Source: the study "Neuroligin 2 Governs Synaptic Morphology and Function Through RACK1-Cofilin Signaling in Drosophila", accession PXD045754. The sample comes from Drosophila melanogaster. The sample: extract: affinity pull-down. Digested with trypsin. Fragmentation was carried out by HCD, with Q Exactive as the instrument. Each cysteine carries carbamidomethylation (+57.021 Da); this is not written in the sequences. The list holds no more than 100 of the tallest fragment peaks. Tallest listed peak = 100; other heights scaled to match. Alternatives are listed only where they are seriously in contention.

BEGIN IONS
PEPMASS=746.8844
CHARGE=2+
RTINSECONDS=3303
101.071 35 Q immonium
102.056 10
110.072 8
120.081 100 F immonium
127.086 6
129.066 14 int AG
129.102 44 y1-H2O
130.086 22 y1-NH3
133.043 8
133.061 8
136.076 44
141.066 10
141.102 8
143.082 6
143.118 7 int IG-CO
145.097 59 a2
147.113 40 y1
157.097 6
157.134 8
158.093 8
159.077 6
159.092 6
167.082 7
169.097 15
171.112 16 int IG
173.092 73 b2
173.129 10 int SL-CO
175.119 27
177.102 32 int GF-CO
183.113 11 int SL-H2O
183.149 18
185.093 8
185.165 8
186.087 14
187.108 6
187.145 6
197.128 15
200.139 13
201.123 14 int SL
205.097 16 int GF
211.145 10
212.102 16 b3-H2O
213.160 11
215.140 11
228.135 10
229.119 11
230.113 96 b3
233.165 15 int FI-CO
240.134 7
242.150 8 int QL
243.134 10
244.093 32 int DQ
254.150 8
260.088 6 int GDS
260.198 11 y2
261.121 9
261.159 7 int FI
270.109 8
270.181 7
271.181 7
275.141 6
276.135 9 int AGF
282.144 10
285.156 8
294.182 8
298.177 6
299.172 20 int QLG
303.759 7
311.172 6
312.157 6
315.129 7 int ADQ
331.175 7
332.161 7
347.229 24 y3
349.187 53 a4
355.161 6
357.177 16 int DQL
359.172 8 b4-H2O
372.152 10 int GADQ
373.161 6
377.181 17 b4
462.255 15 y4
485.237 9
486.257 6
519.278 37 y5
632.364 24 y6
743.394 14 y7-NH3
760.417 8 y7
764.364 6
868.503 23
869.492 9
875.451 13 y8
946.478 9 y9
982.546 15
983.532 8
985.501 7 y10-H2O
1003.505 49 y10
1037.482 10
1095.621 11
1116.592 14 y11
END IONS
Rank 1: TAGFIGADQLGDSLK
Certainty: 99%
Could also be: none found
Mods: none
Molecular formula: C65H105N17O23
Calculated mass: 1491.7569 Da
Backbone bonds with an ion: 13 of 14
From protein: Malate dehydrogenase, mitochondrial (Mdh2, Q9VEB1)
Location: 77-91
Species: Drosophila melanogaster